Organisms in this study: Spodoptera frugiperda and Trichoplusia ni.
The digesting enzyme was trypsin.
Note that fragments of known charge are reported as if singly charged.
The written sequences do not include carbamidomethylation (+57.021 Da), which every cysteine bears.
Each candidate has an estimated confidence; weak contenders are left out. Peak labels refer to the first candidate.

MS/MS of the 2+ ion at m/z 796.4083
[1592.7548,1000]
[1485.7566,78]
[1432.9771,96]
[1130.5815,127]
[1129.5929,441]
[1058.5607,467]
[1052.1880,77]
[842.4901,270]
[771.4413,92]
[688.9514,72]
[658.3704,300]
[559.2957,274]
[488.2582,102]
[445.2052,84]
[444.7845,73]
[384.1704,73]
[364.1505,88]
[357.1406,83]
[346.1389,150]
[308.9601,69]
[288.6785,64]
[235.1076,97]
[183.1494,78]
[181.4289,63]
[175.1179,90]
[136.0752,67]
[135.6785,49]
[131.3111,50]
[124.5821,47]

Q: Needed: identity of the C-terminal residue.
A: The residue is arginine (R).

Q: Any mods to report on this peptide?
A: No, none.

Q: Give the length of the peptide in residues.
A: 15 residues in total.

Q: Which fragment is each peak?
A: 175.1179 (y1), 488.2582 (y4), 559.2957 (y5), 658.3704 (y6), 771.4413 (y7), 842.4901 (y8), 1058.5607 (y10), 1129.5929 (y11), 364.1505 (b3), 346.1389 (b3-H2O), 445.2052 (b4-H2O), 235.1076 (a2)

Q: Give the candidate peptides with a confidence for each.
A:
1. DFTVASEALVANAQR (confident)

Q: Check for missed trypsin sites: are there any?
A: No, none.

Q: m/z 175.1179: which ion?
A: At m/z 175.1179: y1, corresponding to the last residue (R), charge 1+.

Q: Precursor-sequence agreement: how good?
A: The calculated value is m/z 796.4074, and the resulting error is +1.2 ppm.